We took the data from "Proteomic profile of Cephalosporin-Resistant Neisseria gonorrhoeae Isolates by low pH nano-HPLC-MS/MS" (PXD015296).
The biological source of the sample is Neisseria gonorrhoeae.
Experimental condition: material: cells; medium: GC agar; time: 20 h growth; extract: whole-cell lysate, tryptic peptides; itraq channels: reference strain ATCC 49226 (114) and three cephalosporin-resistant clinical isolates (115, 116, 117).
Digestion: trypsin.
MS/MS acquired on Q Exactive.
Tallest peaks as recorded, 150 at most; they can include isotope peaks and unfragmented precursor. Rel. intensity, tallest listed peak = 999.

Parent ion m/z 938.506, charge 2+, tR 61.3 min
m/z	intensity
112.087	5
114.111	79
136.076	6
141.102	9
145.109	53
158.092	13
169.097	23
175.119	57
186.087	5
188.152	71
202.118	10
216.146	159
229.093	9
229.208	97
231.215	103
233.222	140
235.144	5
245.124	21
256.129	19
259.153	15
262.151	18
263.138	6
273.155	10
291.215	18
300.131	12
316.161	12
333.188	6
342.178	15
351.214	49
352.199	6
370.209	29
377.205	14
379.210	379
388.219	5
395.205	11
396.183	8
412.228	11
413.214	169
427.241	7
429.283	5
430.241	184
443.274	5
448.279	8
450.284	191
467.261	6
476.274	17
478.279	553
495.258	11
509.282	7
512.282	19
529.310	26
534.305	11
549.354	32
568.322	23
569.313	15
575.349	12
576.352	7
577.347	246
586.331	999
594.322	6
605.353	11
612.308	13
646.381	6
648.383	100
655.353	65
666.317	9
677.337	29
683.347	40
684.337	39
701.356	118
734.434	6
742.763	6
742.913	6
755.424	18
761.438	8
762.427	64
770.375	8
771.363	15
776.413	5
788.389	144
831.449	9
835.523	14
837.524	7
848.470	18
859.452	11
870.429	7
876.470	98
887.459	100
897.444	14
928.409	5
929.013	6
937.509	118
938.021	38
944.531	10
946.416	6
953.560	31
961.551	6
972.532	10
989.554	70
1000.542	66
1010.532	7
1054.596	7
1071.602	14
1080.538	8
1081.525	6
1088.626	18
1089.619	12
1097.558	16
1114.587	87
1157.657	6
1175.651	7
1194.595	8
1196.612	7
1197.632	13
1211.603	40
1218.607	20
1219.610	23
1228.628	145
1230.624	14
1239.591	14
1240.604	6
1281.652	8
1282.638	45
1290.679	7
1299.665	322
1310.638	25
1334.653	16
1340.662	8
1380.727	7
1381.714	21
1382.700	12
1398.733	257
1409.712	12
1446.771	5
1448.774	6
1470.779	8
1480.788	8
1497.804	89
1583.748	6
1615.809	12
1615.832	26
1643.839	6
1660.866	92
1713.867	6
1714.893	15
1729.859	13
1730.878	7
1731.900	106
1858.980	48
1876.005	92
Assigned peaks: imm(R-NH3) = 112.087, reporter = 114.111, imm(Y) = 136.076, internal-PA-CO = 141.102, intact tag = 145.109, y1-NH3 = 158.092, internal-PA = 169.097, y1 = 175.119, internal-AN = 186.087, a1 = 188.152, b1 = 216.146, internal-NN = 229.093, internal-YV-CO = 235.144, y2-NH3 = 245.124, internal-PAS = 256.129, y2 = 262.151, internal-YV = 263.138, internal-ANN = 300.131, y3-NH3 = 316.161, y3 = 333.188, internal-NNL = 342.178, a2 = 351.214, b2 = 379.210, y4-H2O = 412.228, y4-NH3 = 413.214, y4 = 430.241, a3 = 450.284, b3 = 478.279, y5-NH3 = 512.282, y5 = 529.310, a4 = 549.354, y6-H2O = 568.322, b4 = 577.347, y6 = 586.331, b5 = 648.383, y7-H2O = 683.347, y7-NH3 = 684.337, y7 = 701.356, a6 = 734.434, b6 = 762.427, y8-H2O = 770.375, y8-NH3 = 771.363, y8 = 788.389, a7 = 848.470, y9-NH3 = 870.429, b7 = 876.470, y9 = 887.459, b8-NH3 = 972.532, b8 = 989.554, y10 = 1000.542, b9-NH3 = 1071.602, b9 = 1088.626, y11-NH3 = 1097.558, y11 = 1114.587, b10 = 1175.651, y12-NH3 = 1211.603, y12 = 1228.628, y13-H2O = 1281.652, y13-NH3 = 1282.638, b11 = 1290.679, y13 = 1299.665, y14-H2O = 1380.727, y14-NH3 = 1381.714, y14 = 1398.733, b13 = 1446.771, y15-NH3 = 1480.788, y15 = 1497.804, y16-NH3 = 1643.839, y16 = 1660.866, precursor = 1876.005
Ranking:
- (itraq4)-AYVVANNLVSN(deam)GVPASR | 99%
Mods: an iTRAQ 4-plex tag on the N-terminus and deamidation on N11; Formula: C79[13C]3H134N23[15N]O26; Matched intensity: 79%; Bonds covered: 16 of 16